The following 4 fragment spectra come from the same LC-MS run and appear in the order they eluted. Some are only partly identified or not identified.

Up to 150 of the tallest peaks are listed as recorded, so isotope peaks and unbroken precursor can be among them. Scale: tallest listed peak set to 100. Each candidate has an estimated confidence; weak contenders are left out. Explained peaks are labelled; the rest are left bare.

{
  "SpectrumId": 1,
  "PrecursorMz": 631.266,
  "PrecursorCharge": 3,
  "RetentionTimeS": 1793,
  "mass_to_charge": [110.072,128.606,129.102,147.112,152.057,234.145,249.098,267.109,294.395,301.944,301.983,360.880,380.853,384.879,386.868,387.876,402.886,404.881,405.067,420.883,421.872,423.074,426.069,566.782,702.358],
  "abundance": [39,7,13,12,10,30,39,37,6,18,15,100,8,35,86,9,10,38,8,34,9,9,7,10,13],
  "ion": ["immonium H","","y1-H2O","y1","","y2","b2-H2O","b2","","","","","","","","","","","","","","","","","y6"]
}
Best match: EHM[Oxidation]QYC[Carbamidomethyl]ADHPEEISK selected as M+2
ID confidence: high, 85%
Share of listed intensity explained: 30% | Precursor neutral mass: 1890.776 Da (M+2 peak) | Residues whose order the peaks leave open: E1-H2, M3-H9, P10-I13

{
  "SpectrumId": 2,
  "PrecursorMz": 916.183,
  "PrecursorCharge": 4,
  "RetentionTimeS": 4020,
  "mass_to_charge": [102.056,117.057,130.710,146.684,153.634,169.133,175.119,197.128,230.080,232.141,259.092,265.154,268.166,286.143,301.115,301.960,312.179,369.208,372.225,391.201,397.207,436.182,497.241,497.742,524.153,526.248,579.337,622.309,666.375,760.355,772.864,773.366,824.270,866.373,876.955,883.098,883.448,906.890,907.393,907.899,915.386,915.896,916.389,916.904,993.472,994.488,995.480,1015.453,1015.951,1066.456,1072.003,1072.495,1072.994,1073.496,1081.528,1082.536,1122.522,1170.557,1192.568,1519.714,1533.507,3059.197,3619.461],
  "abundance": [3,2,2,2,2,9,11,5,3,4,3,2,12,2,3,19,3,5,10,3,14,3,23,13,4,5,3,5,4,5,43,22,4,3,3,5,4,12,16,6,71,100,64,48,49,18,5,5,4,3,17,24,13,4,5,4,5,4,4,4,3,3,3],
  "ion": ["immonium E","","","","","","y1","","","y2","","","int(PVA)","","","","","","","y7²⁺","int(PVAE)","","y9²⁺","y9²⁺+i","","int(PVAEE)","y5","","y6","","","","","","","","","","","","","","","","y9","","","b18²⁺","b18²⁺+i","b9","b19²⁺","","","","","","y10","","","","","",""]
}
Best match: YEEM[Oxidation]NKPSAPLTSHEPAMIPVAEEPDDSPIHGR selected as M+1
ID confidence: moderate, 80%
Not ruled out: YEEMNKPSAPLTSHEPAM[Oxidation]IPVAEEPDDSPIHGR selected as M+1 - very low, 5%
Precursor neutral mass: 3660.703 Da (M+1 peak)

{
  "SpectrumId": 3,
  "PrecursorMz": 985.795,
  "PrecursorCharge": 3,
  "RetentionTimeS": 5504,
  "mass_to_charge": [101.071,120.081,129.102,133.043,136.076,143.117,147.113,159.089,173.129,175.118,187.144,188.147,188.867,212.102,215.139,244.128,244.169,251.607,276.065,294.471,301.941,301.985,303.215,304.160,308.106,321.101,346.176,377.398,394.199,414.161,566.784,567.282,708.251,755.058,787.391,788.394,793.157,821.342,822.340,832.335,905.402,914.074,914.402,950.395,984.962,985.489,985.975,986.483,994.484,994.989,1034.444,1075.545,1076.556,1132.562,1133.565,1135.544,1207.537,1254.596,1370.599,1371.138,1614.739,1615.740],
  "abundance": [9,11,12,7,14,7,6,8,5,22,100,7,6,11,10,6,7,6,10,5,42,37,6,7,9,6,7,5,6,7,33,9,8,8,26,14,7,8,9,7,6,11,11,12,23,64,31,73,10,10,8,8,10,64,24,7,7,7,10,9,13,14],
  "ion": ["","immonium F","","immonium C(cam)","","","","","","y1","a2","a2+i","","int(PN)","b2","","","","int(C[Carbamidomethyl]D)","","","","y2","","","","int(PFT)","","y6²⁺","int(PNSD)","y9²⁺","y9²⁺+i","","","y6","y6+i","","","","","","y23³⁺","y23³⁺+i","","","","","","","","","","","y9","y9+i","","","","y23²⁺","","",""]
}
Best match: TIPNSDFM[Oxidation]LENGVC[Carbamidomethyl]DLPFTPEEEKR selected as M+1
ID confidence: low, 55%
Precursor neutral mass: 2954.363 Da (M+1 peak)

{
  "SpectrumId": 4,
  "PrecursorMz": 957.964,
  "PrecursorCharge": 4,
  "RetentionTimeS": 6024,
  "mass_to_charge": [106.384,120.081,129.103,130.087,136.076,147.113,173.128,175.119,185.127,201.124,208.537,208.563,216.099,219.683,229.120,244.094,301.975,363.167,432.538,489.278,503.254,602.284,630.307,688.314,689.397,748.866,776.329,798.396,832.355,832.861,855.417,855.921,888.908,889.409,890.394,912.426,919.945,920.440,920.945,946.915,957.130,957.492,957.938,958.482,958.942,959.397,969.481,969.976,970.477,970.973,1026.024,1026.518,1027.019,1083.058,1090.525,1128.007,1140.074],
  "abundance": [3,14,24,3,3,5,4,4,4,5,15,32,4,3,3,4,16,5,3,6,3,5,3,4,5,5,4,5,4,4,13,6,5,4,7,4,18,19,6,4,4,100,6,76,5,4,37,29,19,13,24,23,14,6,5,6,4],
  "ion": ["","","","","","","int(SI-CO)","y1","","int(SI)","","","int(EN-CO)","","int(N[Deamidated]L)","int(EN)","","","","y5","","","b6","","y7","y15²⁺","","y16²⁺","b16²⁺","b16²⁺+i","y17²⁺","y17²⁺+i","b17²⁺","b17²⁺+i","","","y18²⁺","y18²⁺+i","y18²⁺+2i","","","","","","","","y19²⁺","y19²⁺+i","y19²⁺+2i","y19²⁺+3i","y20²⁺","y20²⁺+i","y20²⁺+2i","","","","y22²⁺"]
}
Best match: IKTGDDC[Carbamidomethyl]VSIGDGTEN[Deamidated]LIVENVEC[Carbamidomethyl]GPGHGISIGSLGR selected as M+2
ID confidence: high, 90%
Share of listed intensity explained: 44% | Precursor neutral mass: 3827.827 Da (M+2 peak) | Residues whose order the peaks leave open: I1-D6, C7-E15, E23-I30, S31-I32, G33-G36

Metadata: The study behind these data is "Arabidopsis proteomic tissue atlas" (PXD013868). In terms of species, the sample is from Arabidopsis thaliana. Sample conditions: strain: Columbia-0; genotype: wild type. The digesting enzyme was trypsin. Instrument and fragmentation method: Q Exactive HF, HCD.